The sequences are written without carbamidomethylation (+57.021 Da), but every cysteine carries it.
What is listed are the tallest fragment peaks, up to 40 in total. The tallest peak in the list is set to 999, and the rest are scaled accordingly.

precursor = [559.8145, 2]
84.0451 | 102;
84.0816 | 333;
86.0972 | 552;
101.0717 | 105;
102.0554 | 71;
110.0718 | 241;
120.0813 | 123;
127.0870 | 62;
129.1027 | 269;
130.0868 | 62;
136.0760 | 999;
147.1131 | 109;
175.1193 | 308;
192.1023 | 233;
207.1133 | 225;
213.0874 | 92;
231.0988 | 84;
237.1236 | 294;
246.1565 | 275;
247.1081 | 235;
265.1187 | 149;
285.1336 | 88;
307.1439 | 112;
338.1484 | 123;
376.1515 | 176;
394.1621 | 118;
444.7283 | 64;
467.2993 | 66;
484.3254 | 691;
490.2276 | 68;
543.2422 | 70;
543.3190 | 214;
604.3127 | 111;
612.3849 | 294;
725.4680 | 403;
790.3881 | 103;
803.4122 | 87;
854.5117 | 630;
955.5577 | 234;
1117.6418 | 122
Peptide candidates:
1. YTELQPVLR | 0.50
2. YTEIQPVLR | 0.50
Neutral mass: 1117.614 Da
Fragment assignments under the best match:
m/z 84.0451: Imm-E-H2O
m/z 86.0972: Imm-L/I
m/z 101.0717: Imm-Q
m/z 102.0554: Imm-E
m/z 136.0760: Imm-Y
m/z 175.1193: y1
m/z 213.0874: internal TE-H2O
m/z 231.0988: internal TE
m/z 237.1236: a2
m/z 247.1081: b2-H2O
m/z 265.1187: b2
m/z 376.1515: b3-H2O
m/z 394.1621: b3
m/z 467.2993: y4-NH3
m/z 484.3254: y4
m/z 612.3849: y5
m/z 725.4680: y6
m/z 854.5117: y7
m/z 955.5577: y8

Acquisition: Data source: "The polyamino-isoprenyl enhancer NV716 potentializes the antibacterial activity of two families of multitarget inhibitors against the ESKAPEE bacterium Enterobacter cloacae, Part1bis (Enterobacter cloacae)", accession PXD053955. Sample organism: Enterobacter cloacae. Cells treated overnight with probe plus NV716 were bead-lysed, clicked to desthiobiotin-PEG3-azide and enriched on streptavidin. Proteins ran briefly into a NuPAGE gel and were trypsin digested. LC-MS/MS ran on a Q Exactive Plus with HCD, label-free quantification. Recorded for this sample: strain: ATCC 23355; material: cell lysate; extract: streptavidin enrichment of click-labelled proteins. The proteins were cleaved with trypsin. Data acquired on Q Exactive Plus. Processing: isotope clusters collapsed and converted to charge 1; other peaks left as measured.